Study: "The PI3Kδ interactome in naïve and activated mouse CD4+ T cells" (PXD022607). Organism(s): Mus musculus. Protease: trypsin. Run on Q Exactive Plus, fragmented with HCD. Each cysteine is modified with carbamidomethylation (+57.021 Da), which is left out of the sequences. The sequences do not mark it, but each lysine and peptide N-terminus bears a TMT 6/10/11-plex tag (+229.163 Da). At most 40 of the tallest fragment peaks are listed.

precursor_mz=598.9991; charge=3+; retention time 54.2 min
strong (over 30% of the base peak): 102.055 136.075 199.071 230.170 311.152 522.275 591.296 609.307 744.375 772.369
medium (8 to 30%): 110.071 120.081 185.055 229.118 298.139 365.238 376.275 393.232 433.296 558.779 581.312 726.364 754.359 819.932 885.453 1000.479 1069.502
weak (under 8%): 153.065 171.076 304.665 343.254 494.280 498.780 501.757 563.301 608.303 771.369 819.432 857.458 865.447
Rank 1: LTPEEEEILNK, carrying a sodium ion in place of a proton (+21.982 Da) at an undetermined site
Confidence: 25%
Competing matches: IGEQAEAMFGVGK 5%
Annotated peaks for the first candidate: Imm-E = 102.055; intact tag = 230.170; b1 = 343.254; y1 = 376.275; y6++ = 498.780; y7++ = 563.301